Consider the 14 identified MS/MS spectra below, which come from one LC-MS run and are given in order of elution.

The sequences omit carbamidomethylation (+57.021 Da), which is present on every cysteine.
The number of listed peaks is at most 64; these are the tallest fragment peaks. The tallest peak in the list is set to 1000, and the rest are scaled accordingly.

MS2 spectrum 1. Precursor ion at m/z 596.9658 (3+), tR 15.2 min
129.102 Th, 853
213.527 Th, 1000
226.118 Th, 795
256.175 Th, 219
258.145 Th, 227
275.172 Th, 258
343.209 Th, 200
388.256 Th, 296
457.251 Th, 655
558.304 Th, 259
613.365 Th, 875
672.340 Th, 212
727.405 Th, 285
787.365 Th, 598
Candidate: RVSNTNDSSTNPQIQK (99%)
Molecular formula: C71H121N25O29
Share of listed intensity explained: 85%
From protein: SH2 domain-containing protein (DPMN_110729, A0A9D4QNB0)
Residues: 302-317
Labelled peaks: y2+ at 275.172 | y3+ at 388.256 | y5+ at 613.365 | y6+ at 727.405 | b2+ at 256.175 | b3+ at 343.209 | b4+ at 457.251 | b5+ at 558.304 | b6+ at 672.340 | b7+ at 787.365 | y1-H2O+ at 129.102 | y2-NH3+ at 258.145 | internal PQ at 226.118

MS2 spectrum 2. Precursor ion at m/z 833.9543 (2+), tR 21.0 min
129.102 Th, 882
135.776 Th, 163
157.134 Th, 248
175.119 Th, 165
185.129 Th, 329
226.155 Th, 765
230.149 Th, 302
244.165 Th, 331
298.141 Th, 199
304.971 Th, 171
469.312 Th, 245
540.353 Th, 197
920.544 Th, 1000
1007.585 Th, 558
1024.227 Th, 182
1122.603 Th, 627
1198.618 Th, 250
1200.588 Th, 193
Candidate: ESVTKDSPPSVAPKPK (90%)
Molecular formula: C73H123N19O25
Share of listed intensity explained: 79%
From protein: Ras GTPase-activating-like protein IQGAP1 (DPMN_106592, A0A9D4K591)
Residues: 105-120
Labelled peaks: y2+ at 244.165 | y4+ at 469.312 | y5+ at 540.353 | y9+ at 920.544 | y10+ at 1007.585 | y11+ at 1122.603 | b12+ at 1198.618 | y1-H2O+ at 129.102 | y2-H2O+ at 226.155 | b3-H2O+ at 298.141 | internal TK at 230.149

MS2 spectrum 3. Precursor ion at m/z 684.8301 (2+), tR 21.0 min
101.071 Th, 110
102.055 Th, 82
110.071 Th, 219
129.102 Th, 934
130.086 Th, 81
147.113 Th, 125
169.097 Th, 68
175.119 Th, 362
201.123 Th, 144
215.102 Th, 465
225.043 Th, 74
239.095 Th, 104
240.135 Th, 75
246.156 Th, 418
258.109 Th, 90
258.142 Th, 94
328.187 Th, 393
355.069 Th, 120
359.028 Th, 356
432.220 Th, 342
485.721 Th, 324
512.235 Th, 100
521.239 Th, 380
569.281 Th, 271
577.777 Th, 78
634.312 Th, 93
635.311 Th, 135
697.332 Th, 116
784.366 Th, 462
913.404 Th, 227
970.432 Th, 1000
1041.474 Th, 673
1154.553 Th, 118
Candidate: VDLAGESQHGEAR (99%)
Molecular formula: C55H89N19O22
Share of listed intensity explained: 72%
From protein: RRM domain-containing protein (DPMN_076466, A0A9D4BQJ2)
Residues: 160-172
Labelled peaks: y1+ at 175.119 | y2+ at 246.156 | y4+ at 432.220 | y5+ at 569.281 | y6+ at 697.332 | y7+ at 784.366 | y8+ at 913.404 | y9+ at 970.432 | y9++ at 485.721 | y10+ at 1041.474 | y10++ at 521.239 | y11+ at 1154.553 | y11++ at 577.777 | b2+ at 215.102 | b3+ at 328.187 | y10-H2O++ at 512.235 | internal AGE at 258.109 | Q immonium at 101.071 | E immonium at 102.055 | H immonium at 110.071

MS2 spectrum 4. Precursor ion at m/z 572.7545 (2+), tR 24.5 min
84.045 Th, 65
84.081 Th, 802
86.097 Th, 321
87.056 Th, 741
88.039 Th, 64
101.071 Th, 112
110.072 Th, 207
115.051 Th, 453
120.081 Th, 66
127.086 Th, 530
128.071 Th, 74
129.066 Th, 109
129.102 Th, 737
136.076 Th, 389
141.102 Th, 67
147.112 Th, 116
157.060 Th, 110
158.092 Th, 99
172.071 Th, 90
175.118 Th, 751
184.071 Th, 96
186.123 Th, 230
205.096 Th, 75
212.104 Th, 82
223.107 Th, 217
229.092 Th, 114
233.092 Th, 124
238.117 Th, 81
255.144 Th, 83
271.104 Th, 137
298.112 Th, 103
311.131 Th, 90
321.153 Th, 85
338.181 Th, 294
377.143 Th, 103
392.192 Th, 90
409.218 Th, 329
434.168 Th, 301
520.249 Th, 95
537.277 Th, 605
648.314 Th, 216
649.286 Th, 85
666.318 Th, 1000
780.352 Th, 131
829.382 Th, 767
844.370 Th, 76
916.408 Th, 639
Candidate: GGNSYEQAYR (99%)
Molecular formula: C48H69N15O18
Share of listed intensity explained: 59%
From protein: T-complex protein 1 subunit alpha (DPMN_102628, A0A9D4LJC9)
Residues: 542-551
Labelled peaks: y1+ at 175.118 | y2+ at 338.181 | y3+ at 409.218 | y4+ at 537.277 | y5+ at 666.318 | y6+ at 829.382 | y7+ at 916.408 | b2+ at 115.051 | b3+ at 229.092 | y1-NH3+ at 158.092 | y2-NH3+ at 321.153 | y3-NH3+ at 392.192 | y4-NH3+ at 520.249 | y5-H2O+ at 648.314 | y5-NH3+ at 649.286 | b4-H2O+ at 298.112 | a2+ at 87.056 | internal GN at 172.071 | E-H2O immonium at 84.045 | Q immonium at 101.071 | Y immonium at 136.076

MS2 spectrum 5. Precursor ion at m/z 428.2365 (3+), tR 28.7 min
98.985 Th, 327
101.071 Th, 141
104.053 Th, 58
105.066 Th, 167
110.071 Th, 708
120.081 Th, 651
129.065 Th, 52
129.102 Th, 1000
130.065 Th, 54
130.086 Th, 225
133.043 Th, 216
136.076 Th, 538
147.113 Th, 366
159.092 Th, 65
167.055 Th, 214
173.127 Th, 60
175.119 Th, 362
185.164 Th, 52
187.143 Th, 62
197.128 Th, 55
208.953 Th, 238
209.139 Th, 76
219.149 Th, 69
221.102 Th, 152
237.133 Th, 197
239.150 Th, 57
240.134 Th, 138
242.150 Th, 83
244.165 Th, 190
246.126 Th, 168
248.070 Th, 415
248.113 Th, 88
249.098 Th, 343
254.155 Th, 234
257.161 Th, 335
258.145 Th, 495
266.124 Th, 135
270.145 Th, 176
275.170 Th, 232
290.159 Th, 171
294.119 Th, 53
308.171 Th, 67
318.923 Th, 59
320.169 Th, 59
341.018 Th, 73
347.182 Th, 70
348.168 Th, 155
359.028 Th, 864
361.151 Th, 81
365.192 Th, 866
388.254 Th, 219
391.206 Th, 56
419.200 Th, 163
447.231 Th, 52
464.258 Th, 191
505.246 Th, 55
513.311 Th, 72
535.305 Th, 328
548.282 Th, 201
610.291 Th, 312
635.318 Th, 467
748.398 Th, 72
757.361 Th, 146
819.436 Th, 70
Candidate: VQHVAISCIQK (99%)
Molecular formula: C55H95N17O16S
Share of listed intensity explained: 46%
From protein: Myosin motor domain-containing protein (DPMN_000729, A0A9D4MHX9)
Residues: 1505-1515
Labelled peaks: y1+ at 147.113 | y2+ at 275.170 | y3+ at 388.254 | y4+ at 548.282 | y5+ at 635.318 | y6+ at 748.398 | y7+ at 819.436 | b3+ at 365.192 | b4+ at 464.258 | b5+ at 535.305 | y1-H2O+ at 129.102 | y1-NH3+ at 130.086 | y2-H2O+ at 257.161 | y2-NH3+ at 258.145 | b3-H2O+ at 347.182 | b3-NH3+ at 348.168 | b4-NH3+ at 447.231 | internal HVA at 308.171 | internal ISC at 361.151 | Q immonium at 101.071 | H immonium at 110.071 | C(cam) immonium at 133.043

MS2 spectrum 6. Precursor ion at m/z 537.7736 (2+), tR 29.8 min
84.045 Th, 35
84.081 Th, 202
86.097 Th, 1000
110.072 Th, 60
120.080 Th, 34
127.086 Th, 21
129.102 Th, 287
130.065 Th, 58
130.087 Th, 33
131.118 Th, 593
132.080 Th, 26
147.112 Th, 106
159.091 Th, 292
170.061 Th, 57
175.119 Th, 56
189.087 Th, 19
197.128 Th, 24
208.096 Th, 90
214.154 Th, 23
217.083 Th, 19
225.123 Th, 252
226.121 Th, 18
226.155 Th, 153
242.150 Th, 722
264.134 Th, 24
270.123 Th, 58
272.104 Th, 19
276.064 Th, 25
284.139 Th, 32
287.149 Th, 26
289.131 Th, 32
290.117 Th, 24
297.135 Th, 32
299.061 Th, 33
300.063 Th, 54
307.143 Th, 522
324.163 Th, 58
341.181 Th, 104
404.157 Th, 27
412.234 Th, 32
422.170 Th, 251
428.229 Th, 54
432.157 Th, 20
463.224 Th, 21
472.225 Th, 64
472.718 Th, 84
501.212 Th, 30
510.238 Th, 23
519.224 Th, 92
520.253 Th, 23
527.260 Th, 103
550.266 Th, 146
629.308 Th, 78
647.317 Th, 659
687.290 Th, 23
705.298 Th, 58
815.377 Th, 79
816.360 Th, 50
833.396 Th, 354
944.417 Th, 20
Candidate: LQWPKDCK (99%)
Molecular formula: C48H75N13O13S
Share of listed intensity explained: 77%
Labelled peaks: y1+ at 147.112 | y2+ at 307.143 | y3+ at 422.170 | y4+ at 550.266 | y5+ at 647.317 | y5++ at 324.163 | y6+ at 833.396 | b2+ at 242.150 | b3+ at 428.229 | y1-H2O+ at 129.102 | y1-NH3+ at 130.087 | y2-H2O+ at 289.131 | y2-NH3+ at 290.117 | y3-H2O+ at 404.157 | y5-H2O+ at 629.308 | y7-H2O++ at 472.225 | y7-NH3++ at 472.718 | b2-NH3+ at 225.123 | a2+ at 214.154 | internal PK at 226.155 | internal DC at 276.064 | internal WP at 284.139 | internal PKD at 341.181 | internal WPK at 412.234 | internal PKDC at 501.212 | internal WPKD at 527.260 | Q-NH3 immonium at 84.045 | K-NH3 immonium at 84.081 | L/I immonium at 86.097 | W immonium at 159.091

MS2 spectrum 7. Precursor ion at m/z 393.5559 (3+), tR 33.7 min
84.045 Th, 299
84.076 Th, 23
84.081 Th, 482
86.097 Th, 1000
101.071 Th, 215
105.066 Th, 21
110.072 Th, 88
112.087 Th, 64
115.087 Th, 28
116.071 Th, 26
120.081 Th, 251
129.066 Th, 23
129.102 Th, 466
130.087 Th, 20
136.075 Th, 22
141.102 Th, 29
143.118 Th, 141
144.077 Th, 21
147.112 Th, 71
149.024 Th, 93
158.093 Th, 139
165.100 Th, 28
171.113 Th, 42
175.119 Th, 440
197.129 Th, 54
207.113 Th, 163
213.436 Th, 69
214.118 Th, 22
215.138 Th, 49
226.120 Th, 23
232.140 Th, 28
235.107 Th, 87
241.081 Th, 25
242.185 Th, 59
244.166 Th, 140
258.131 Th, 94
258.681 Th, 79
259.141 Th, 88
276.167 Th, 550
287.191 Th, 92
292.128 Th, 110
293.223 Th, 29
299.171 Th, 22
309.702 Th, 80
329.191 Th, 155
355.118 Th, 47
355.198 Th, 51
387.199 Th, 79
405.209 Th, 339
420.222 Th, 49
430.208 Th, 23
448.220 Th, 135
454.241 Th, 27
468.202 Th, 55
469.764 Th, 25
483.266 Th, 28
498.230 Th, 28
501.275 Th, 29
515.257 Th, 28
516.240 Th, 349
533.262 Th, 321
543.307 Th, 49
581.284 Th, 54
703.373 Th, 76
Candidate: LKSFGLQETR (98%)
Molecular formula: C52H87N15O16
Share of listed intensity explained: 70%
From protein: Transglutaminase-like domain-containing protein (DPMN_165243, A0A9D4EVQ6)
Residues: 290-299
Labelled peaks: y1+ at 175.119 | y2+ at 276.167 | y3+ at 405.209 | y4+ at 533.262 | y6+ at 703.373 | b2+ at 242.185 | y1-NH3+ at 158.093 | y2-NH3+ at 259.141 | y3-H2O+ at 387.199 | y4-H2O+ at 515.257 | y4-NH3+ at 516.240 | y4-H2O++ at 258.131 | internal GL-CO at 143.118 | internal GL at 171.113 | internal SF-CO at 207.113 | internal SF at 235.107 | internal SFG at 292.128 | internal GLQ at 299.171 | internal KSFG at 420.222 | E-H2O immonium at 84.045 | K-NH3 immonium at 84.081 | L/I immonium at 86.097 | Q immonium at 101.071 | R-NH3 immonium at 112.087 | F immonium at 120.081
Likely interfering peptide: GCHLLVATPGR/3 at m/z 394.22, with y2+ at 232.140 | y3+ at 329.191 | b3+ at 355.118 | b4+ at 468.202 | y5+ at 501.275 | b5+ at 581.284

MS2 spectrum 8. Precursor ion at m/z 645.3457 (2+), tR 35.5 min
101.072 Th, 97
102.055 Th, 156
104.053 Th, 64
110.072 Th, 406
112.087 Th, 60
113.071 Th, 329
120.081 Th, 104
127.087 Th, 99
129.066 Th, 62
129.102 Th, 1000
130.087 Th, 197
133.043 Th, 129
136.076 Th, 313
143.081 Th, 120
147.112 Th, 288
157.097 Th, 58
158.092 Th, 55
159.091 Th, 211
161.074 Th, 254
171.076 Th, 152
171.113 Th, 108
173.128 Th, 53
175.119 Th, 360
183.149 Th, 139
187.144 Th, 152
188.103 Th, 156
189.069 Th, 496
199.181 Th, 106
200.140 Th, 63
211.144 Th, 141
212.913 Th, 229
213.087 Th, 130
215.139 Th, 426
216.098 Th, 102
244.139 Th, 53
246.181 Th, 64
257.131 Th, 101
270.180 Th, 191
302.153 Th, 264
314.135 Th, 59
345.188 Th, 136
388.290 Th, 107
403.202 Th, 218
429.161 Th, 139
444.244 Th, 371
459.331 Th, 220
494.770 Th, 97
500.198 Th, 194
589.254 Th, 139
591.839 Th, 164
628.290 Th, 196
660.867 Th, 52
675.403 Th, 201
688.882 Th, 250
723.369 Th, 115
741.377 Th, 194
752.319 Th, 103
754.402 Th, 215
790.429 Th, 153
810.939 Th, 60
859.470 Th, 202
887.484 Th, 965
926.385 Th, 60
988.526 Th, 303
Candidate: GMITPDTDAKLK (90%)
Molecular formula: C55H96N14O19S
Share of listed intensity explained: 47%
From protein: ATP synthase alpha subunit C-terminal domain-containing protein (DPMN_112918, A0A9D4KHR7)
Residues: 52-63
Labelled peaks: y1+ at 147.112 | y3+ at 388.290 | y4+ at 459.331 | y6+ at 675.403 | y7+ at 790.429 | y8+ at 887.484 | y8++ at 444.244 | y9+ at 988.526 | y9++ at 494.770 | b2+ at 189.069 | b3+ at 302.153 | b4+ at 403.202 | y1-H2O+ at 129.102 | y1-NH3+ at 130.087 | a2+ at 161.074 | internal TPD at 314.135 | internal PDTD at 429.161 | internal PDTDA at 500.198 | internal PDTDAK at 628.290 | M immonium at 104.053

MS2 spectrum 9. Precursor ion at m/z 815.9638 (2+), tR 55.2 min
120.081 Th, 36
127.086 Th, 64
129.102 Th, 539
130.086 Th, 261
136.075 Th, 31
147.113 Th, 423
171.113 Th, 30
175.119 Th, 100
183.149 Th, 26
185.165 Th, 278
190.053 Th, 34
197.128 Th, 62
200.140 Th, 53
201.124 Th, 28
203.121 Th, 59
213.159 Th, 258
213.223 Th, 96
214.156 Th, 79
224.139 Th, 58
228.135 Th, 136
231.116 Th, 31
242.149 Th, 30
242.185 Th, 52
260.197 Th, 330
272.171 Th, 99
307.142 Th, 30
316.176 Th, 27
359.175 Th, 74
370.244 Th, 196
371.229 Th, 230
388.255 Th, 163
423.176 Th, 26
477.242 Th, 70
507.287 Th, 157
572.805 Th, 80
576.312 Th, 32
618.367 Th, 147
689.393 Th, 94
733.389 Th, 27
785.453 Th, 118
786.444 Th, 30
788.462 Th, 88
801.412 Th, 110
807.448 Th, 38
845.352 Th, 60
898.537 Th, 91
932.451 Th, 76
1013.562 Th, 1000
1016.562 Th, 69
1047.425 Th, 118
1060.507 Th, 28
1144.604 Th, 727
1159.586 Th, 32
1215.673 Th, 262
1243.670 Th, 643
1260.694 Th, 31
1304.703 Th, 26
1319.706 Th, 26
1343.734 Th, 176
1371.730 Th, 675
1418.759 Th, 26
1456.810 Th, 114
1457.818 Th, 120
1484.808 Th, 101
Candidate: VIVTRSEIDMVQIK (99%)
Molecular formula: C71H127N19O22S
Share of listed intensity explained: 83%
Labelled peaks: y1+ at 147.113 | y2+ at 260.197 | y3+ at 388.255 | y5+ at 618.367 | y6+ at 733.389 | y11+ at 1319.706 | y12+ at 1418.759 | b2+ at 213.159 | b7+ at 785.453 | b8+ at 898.537 | b9+ at 1013.562 | b9++ at 507.287 | b10+ at 1144.604 | b10++ at 572.805 | b11+ at 1243.670 | b12+ at 1371.730 | b13+ at 1484.808 | y1-H2O+ at 129.102 | y1-NH3+ at 130.086 | y2-H2O+ at 242.185 | y3-H2O+ at 370.244 | y3-NH3+ at 371.229 | a2+ at 185.165 | a11+ at 1215.673 | a12+ at 1343.734 | a13+ at 1456.810 | precursor-NH3++ at 807.448 | internal VQ-CO at 200.140 | internal VT at 201.124 | internal MV-CO at 203.121 | internal QI-CO at 214.156 | internal VQ at 228.135 | internal MV at 231.116 | internal QI at 242.149 | internal MVQ at 359.175 | a13+ M+1 at 1457.818

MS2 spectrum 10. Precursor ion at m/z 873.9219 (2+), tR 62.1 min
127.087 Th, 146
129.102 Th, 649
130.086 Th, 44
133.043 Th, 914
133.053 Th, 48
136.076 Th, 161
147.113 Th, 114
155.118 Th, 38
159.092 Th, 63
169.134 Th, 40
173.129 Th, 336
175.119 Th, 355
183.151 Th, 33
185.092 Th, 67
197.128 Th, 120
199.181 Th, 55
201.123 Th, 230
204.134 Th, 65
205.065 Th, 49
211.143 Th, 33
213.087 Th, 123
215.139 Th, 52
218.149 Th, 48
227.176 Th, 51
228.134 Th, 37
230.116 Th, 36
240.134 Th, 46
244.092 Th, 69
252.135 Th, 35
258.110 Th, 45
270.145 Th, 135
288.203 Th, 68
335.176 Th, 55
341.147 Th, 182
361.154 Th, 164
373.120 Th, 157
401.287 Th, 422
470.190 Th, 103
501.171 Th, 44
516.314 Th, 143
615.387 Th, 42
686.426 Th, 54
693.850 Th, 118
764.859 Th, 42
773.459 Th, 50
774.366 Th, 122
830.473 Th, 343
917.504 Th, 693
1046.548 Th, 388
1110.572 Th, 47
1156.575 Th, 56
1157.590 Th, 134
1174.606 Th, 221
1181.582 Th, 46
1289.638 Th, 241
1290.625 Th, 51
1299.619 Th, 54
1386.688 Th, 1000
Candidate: SLCPDQESGSAVDLLR (99%)
Molecular formula: C71H119N21O28S
Share of listed intensity explained: 73%
From protein: Protein FAM91A1 (DPMN_090998, A0A9D4KZP2)
Residues: 456-471
Labelled peaks: y1+ at 175.119 | y2+ at 288.203 | y3+ at 401.287 | y4+ at 516.314 | y5+ at 615.387 | y6+ at 686.426 | y7+ at 773.459 | y8+ at 830.473 | y9+ at 917.504 | y10+ at 1046.548 | y11+ at 1174.606 | y12+ at 1289.638 | y13+ at 1386.688 | y13++ at 693.850 | b2+ at 201.123 | b3+ at 361.154 | y11-NH3+ at 1157.590 | y14-H2O++ at 764.859 | a2+ at 173.129 | internal PD-CO at 185.092 | internal LL-CO at 199.181 | internal PD at 213.087 | internal LL at 227.176 | internal DQ at 244.092 | internal QE at 258.110 | internal PDQ at 341.147 | internal CPD at 373.120 | internal PDQE at 470.190 | C(cam) immonium at 133.043

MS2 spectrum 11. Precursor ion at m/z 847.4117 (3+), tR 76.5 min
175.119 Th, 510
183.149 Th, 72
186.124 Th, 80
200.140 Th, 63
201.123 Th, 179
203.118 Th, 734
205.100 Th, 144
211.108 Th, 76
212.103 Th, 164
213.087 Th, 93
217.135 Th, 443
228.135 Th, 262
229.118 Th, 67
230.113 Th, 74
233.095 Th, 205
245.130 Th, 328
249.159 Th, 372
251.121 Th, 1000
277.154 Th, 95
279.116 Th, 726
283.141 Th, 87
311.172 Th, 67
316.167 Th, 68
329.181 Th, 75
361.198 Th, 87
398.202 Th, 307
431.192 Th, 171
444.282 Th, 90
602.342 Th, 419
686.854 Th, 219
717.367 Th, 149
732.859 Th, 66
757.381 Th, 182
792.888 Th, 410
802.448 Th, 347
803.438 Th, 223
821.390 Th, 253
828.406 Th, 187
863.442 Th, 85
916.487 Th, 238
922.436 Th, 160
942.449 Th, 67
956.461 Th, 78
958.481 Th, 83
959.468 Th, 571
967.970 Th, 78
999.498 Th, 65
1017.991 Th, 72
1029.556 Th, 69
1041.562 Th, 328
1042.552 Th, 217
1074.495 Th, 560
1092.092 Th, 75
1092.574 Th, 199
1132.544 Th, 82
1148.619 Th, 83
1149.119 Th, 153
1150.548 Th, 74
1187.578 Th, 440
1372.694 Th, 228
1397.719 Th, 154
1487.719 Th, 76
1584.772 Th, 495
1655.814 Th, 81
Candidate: FMVQTMFAPDGKIDNQDQLWR (90%)
Molecular formula: C113H170N30O33S2
Share of listed intensity explained: 60%
Labelled peaks: y1+ at 175.119 | y2+ at 361.198 | y4+ at 602.342 | y5+ at 717.367 | y7+ at 959.468 | y8+ at 1074.495 | y9+ at 1187.578 | y11+ at 1372.694 | y11++ at 686.854 | y12+ at 1487.719 | y13+ at 1584.772 | y13++ at 792.888 | y14+ at 1655.814 | y14++ at 828.406 | y17++ at 1017.991 | b2+ at 279.116 | y7-NH3+ at 942.449 | a2+ at 251.121 | internal GK at 186.124 | internal VQ-CO at 200.140 | internal ID-CO at 201.123 | internal TM-CO at 205.100 | internal QT-H2O at 212.103 | internal PD at 213.087 | internal VQ at 228.135 | internal ID at 229.118 | internal QT at 230.113 | internal TM at 233.095 | internal VQT-H2O at 311.172 | internal FAP at 316.167 | internal VQT at 329.181 | internal PDGK at 398.202 | internal FAPD at 431.192

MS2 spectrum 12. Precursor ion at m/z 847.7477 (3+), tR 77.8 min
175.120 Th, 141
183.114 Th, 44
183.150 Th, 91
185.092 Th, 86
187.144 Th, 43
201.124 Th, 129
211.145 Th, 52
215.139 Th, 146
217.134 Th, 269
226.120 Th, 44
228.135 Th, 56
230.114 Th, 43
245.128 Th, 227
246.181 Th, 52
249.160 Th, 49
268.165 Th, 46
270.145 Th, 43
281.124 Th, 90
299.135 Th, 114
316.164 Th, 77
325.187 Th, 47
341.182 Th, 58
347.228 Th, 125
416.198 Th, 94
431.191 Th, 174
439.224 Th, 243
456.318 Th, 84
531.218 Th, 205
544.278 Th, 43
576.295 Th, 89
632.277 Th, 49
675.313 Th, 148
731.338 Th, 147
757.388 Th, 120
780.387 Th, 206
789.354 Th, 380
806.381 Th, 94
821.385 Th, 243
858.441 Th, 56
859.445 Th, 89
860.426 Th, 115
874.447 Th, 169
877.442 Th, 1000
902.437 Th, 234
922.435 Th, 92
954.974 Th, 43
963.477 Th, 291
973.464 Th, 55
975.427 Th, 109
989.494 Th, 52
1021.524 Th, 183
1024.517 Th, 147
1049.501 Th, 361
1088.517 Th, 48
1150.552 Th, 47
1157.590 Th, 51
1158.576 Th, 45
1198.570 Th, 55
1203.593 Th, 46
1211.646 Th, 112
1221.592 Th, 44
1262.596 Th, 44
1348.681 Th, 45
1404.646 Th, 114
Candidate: AASSLADPREYENLFPGFNDTVK (90%)
Molecular formula: C113H169N29O38
Share of listed intensity explained: 41%
Labelled peaks: y2+ at 246.181 | y3+ at 347.228 | y5+ at 576.295 | y7+ at 780.387 | y8+ at 877.442 | y8++ at 439.224 | y9+ at 1024.517 | y16++ at 963.477 | b3+ at 230.114 | b13+ at 1404.646 | y8-NH3+ at 860.426 | y16-NH3++ at 954.974 | b4-H2O+ at 299.135 | internal PGFND at 531.218 | internal PREYE at 675.313 | internal PREYEN at 789.354

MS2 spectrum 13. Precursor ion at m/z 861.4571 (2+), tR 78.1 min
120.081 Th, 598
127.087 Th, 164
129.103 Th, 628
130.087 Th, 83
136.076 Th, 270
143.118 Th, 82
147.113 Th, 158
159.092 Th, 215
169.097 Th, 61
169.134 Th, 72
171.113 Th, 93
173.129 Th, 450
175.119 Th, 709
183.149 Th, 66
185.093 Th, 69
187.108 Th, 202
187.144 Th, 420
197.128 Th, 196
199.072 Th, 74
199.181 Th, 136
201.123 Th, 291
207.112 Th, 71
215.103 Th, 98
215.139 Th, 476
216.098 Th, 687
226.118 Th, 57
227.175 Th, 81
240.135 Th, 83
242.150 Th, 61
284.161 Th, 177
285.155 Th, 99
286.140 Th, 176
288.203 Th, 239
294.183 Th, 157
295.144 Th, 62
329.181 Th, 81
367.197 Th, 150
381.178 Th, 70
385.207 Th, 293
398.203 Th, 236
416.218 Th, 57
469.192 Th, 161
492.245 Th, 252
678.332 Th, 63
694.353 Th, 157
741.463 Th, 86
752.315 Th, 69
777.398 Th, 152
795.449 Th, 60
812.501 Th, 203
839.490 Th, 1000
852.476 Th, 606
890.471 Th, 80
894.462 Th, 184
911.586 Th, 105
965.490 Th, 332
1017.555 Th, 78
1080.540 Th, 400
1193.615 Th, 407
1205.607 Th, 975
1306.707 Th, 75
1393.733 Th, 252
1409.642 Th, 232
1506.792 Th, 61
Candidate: SQISILDATVLNYER (99%)
Molecular formula: C75H124N20O26
Share of listed intensity explained: 28%
From protein: Pyridoxal-dependent decarboxylase domain-containing protein 1 (DPMN_026823, A0A9D4LU58)
Residues: 606-620
Labelled peaks: y1+ at 175.119 | y5+ at 694.353 | y7+ at 894.462 | y8+ at 965.490 | y9+ at 1080.540 | y10+ at 1193.615 | y11+ at 1306.707 | y12+ at 1393.733 | y13+ at 1506.792 | b2+ at 216.098 | b3+ at 329.181 | b4+ at 416.218 | b2-NH3+ at 199.072 | b4-H2O+ at 398.203 | Y immonium at 136.076

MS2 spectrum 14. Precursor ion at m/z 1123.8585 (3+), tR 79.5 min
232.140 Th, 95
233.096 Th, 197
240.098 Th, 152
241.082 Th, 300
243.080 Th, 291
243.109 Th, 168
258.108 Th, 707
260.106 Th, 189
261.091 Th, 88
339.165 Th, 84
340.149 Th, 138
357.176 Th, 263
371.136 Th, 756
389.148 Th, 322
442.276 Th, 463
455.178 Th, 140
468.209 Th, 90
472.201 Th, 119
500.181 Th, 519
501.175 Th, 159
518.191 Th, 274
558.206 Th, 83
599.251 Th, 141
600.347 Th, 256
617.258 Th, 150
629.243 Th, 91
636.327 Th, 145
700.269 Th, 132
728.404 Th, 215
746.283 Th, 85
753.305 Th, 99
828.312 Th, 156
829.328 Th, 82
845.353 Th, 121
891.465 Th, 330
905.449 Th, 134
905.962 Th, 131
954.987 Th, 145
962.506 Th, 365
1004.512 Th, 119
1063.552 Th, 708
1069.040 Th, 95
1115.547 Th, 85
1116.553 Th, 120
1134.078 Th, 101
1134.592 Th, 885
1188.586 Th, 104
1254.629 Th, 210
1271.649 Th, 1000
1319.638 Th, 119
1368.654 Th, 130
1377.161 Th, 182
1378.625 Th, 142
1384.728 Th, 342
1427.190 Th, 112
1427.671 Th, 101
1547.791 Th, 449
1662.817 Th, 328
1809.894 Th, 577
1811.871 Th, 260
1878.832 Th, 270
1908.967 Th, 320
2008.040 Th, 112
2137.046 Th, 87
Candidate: EMQEVDMNQQEVVFDYLHATAYQGTPLGR (99%)
Molecular formula: C146H221N39O49S2
Share of listed intensity explained: 80%
From protein: Mitochondrial-processing peptidase subunit beta (DPMN_120797, A0A9D4JT09)
Residues: 172-200
Labelled peaks: y2+ at 232.140 | y4+ at 442.276 | y6+ at 600.347 | y7+ at 728.404 | y8+ at 891.465 | y9+ at 962.506 | y10+ at 1063.552 | y11+ at 1134.592 | y12+ at 1271.649 | y12++ at 636.327 | y13+ at 1384.728 | y14+ at 1547.791 | y15+ at 1662.817 | y16+ at 1809.894 | y16++ at 905.449 | y17+ at 1908.967 | y17++ at 954.987 | y18+ at 2008.040 | y18++ at 1004.512 | y19+ at 2137.046 | y19++ at 1069.040 | y23++ at 1319.638 | y24++ at 1377.161 | b2+ at 261.091 | b3+ at 389.148 | b4+ at 518.191 | b5+ at 617.258 | y12-NH3+ at 1254.629 | y21-NH3++ at 1188.586 | y24-NH3++ at 1368.654 | b2-H2O+ at 243.080 | b3-H2O+ at 371.136 | b4-H2O+ at 500.181 | b5-H2O+ at 599.251 | a2+ at 233.096 | internal QE-H2O at 240.098 | internal NQ at 243.109 | internal QE at 258.108 | internal MQ at 260.106 | internal QEV-H2O at 339.165 | internal QEV at 357.176 | internal QEVD at 472.201

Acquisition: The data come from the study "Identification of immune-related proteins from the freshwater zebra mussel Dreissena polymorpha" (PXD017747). The sample analysed here came from Dreissena polymorpha. Cleaved with trypsin. MS/MS acquired on Q Exactive HF.